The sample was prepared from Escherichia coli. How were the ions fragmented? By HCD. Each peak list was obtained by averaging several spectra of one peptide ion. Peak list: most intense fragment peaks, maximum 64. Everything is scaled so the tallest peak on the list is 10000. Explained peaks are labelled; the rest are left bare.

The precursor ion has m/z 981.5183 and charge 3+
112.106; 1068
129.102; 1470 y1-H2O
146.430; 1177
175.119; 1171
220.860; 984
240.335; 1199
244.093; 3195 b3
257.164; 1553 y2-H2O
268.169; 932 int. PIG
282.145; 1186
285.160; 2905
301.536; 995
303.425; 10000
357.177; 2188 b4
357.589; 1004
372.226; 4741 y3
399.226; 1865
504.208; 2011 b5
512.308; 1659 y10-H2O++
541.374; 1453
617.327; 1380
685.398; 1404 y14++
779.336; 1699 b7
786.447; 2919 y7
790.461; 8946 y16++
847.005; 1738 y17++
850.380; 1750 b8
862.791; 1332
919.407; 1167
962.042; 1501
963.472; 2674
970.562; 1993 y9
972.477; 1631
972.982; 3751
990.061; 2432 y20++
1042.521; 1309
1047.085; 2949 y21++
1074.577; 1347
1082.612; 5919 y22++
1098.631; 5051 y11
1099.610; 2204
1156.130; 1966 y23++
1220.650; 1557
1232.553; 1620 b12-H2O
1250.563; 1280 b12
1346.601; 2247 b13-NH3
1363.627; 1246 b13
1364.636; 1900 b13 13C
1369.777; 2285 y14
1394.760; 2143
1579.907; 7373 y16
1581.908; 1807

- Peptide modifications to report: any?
  Yes. To report: oxidation on M5.

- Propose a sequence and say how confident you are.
  DAGLM[Oxidation]QFANGTQIPIGTLGAAISQAKPQK (very strong)

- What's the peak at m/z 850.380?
  The identity of the m/z 850.380 peak is b8: the first 8 residues (DAGLMQFA), charge 1+.

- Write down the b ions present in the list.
  b3, b4, b5, b7, b8, b12 and b13.

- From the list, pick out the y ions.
  y3, y7, y9, y11, y14, y16, y17, y20, y21, y22 and y23.